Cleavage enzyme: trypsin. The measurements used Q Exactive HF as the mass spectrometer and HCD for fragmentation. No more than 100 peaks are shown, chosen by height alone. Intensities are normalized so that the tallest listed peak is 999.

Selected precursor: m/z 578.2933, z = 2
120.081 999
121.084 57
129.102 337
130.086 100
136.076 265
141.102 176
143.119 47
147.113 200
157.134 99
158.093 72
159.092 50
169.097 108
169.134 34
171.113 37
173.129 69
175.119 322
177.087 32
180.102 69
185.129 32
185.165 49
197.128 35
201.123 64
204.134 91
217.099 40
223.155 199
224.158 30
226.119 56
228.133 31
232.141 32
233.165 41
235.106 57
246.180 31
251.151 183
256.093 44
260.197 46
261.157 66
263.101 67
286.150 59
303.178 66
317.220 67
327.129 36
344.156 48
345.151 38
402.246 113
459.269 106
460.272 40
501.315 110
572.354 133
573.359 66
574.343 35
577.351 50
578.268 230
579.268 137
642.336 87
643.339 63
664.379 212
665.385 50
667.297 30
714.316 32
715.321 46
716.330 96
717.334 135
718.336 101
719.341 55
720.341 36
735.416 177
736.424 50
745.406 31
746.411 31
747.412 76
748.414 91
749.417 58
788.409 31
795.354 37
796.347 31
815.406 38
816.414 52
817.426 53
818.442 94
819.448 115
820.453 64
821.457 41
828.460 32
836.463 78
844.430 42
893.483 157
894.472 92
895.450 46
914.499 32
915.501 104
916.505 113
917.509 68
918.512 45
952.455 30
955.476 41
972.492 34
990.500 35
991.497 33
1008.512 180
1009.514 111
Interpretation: FN[Deamidated]GTAYVVQR
Estimated confidence: 0.99
Not ruled out: none close
Modified residues: deamidation on N2
Chemical formula: C52H78N14O16
Precursor error: +0.0 ppm
Intensity explained: 37%
Bond coverage: 9 of 9
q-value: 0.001
Stretches of unproven order: none
What each peak is:
* 175.119 = y1+
* 303.178 = y2+
* 402.246 = y3+
* 501.315 = y4+
* 664.379 = y5+
* 735.416 = y6+
* 836.463 = y7+
* 893.483 = y8+
* 1008.512 = y9+
* 263.101 = b2+
* 158.093 = y1-NH3+
* 286.150 = y2-NH3+
* 990.500 = y9-H2O+
* 235.106 = a2+
* 120.081 = imm F
* 136.076 = imm Y
* 121.084 = imm F isotope
* 665.385 = y5+ isotope
* 736.424 = y6+ isotope
* 991.497 = y9-H2O+ isotope
* 1009.514 = y9+ isotope